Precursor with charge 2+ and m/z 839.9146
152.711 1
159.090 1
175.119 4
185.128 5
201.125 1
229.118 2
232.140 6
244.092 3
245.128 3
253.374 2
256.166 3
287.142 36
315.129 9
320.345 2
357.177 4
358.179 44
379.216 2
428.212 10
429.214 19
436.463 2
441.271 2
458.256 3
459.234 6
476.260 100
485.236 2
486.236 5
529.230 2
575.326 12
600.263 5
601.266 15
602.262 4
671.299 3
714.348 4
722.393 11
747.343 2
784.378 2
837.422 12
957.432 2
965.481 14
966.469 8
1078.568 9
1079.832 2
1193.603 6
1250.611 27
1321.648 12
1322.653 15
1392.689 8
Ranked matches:
1. (ac)-MIAAGDLQDFVPFGR (prob. 0.99)
Elemental formula: C76H115N19O22S | Intensity explained: 88% | Residues whose order the peaks leave open: M1-I2, P12-F13
Fragment annotation: y4 at 476.260; b3 at 358.179; b2 at 287.142; y11 at 1250.611; b4 at 429.214; y12 M+1 at 1322.653; b6 at 601.266; y8 at 965.481; y12 at 1321.648; y7 at 837.422; y5 at 575.326; y6 at 722.393; y9 at 1078.568; internal AAGD at 315.129; y13 at 1392.689; y4-NH3 at 459.234; y2 at 232.140; y10 at 1193.603; b5 at 486.236; internal IA at 185.128; internal DLQ at 357.177; y1 at 175.119; b7 at 714.348; internal QD at 244.092; internal IAA at 256.166; internal PF at 245.128; b9 at 957.432; internal DL at 229.118; internal DL-CO at 201.125

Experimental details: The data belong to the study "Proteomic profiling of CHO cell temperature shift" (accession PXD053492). This sample is of Cricetulus griseus origin. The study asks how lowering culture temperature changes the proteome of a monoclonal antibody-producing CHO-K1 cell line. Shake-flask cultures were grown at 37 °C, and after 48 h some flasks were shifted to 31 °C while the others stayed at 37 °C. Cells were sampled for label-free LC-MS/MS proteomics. Sample details: strain: CHO-K1 (monoclonal antibody producing); material: cells; medium: SFM-II; treatment: temperature shift to 31 °C. Peptides were generated by digestion with trypsin. Fragment spectra were generated by HCD and measured on Orbitrap Eclipse.